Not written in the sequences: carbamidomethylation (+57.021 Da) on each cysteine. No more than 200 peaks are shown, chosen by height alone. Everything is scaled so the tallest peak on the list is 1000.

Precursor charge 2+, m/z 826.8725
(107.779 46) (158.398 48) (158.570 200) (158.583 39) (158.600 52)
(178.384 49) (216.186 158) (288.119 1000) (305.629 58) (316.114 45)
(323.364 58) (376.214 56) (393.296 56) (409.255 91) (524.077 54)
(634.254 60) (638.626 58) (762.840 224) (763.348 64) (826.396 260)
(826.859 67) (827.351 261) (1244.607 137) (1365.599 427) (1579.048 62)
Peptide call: EGTCKAQEM(ox)EAAVGR
P(correct): 0.60
Other possibilities: none of these, probability 0.40
Precursor neutral mass: 1651.730 Da
Peak identities:
- 1365.599: y12
- 288.119: b3

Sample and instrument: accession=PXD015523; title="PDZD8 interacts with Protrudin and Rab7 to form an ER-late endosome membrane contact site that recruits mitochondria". Sample species: Homo sapiens. Conditions of this sample: strain: HCT116; material: cells; treatment: DSP crosslinking; extract: immunoprecipitation, on-bead tryptic digest. Cleavage enzyme: trypsin. Source instrument: Q Exactive Plus. The software merged each recognised isotope cluster into one peak at charge 1.